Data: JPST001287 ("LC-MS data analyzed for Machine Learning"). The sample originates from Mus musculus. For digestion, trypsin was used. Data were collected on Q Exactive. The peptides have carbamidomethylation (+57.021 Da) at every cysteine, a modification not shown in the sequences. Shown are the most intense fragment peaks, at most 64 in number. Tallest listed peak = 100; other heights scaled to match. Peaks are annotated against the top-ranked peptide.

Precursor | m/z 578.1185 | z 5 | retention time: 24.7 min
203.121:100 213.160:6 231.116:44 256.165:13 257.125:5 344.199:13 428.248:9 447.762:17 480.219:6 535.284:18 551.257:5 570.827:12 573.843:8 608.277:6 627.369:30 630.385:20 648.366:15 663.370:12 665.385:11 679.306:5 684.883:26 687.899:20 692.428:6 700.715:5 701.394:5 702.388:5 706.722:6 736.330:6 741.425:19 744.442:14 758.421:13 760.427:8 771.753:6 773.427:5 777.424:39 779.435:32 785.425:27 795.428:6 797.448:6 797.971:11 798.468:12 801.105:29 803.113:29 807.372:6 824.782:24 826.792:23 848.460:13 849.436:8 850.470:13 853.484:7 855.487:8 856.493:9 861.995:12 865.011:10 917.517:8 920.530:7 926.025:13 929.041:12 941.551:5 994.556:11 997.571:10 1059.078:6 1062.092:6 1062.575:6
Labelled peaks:
a2	203.121
VL internal	213.160
b2	231.116
LAA internal	256.165
QQ internal	257.125
b3	344.199
y5	535.284
y10^2	570.827
y11^2	627.369
y6	648.366
y17^3	663.370
y12^2	684.883
y13^2	741.425
y20^3	758.421
y21^3	777.424
y7	785.425
y14^2	797.971
y14^2+i	798.468
y22^3	801.105
y23^3	824.782
y24^3	848.460
y15-17^2	853.484
y15^2	861.995
y16-17^2	917.517
y16^2	926.025
y8	941.551
y17^2	994.556
y18^2	1059.078
Top hit: MVLAAAGGVEHQQLLDLAQK(me2)HLSSVSR
Chance of being right: 0.90
Precursor error: +0.5 ppm
Matched intensity: 60%
Bonds covered: 19 of 26
Protein: Cytochrome b-c1 complex subunit 1, mitochondrial (Uqcrc1, Q9CZ13)
Organism: Mus musculus